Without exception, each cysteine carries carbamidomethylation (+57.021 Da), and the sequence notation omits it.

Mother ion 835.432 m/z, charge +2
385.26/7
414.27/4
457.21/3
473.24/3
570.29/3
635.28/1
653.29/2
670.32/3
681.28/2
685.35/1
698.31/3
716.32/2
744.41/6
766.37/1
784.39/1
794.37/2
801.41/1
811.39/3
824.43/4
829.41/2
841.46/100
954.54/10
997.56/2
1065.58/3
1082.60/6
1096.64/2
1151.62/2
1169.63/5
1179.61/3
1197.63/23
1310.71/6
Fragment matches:
y3 385.26
y6 744.41
y7 841.46
y8 954.54
y9 1082.60
y10 1197.63
y11 1310.71
b5 473.24
b7 716.32
b8 829.41
y7-NH3 824.43
y9-NH3 1065.58
y10-H2O 1179.61
b7-H2O 698.31
b8-H2O 811.39
a8 801.41
int. PPFD 457.21
int. PPFDI 570.29
Candidate: TSGNLS[Formyl]QIPPFDIPR, strong
Modified residues: formylation on S6 | Calculated monoisotopic mass: 1668.8471 Da | Bond coverage: 7 of 14 | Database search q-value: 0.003 | Neutral mass: 1668.849 Da | Order not fixed by the main ion series: T1-N4, P10-D12, I13-R15

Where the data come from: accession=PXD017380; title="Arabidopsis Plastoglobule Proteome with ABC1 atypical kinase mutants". Sample origin: Arabidopsis thaliana. Experimental condition: strain: Col-0; time: 2.5 weeks growth; medium: soil, 16 hour photoperiod. Protein cleavage by trypsin. Note that the instrument was Q Exactive.